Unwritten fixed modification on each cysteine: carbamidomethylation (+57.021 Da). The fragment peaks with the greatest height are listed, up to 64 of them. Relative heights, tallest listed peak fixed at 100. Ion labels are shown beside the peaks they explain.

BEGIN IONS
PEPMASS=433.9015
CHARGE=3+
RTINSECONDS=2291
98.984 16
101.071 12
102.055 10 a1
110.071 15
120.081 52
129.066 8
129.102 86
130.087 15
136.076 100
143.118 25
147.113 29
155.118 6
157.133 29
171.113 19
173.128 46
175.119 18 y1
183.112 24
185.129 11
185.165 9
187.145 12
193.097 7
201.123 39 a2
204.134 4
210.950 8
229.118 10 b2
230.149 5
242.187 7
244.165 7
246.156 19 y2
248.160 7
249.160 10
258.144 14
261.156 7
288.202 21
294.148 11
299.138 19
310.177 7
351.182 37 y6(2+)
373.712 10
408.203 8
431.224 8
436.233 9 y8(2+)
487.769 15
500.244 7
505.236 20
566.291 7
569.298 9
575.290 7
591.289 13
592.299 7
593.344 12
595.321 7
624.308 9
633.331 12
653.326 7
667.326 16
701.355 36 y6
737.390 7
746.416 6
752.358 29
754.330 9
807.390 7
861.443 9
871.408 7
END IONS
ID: EVSLGIPDKDAR
Reliability: 90%
PTMs: none
Theoretical neutral mass: 1298.6830 Da
Matched intensity: 17%
Stretches of unproven order: E1-V2, S3-L4, G5-I6, P7-D10
Probably co-isolated: YYLDLKENSR [z=3] - y4 505.236, y5 633.331, y6 746.416, y7 861.443

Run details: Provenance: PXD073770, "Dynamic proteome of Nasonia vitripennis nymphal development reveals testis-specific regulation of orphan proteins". Sample organism: Nasonia vitripennis. Protease: trypsin. Measurements were performed with Q Exactive HF as the instrument.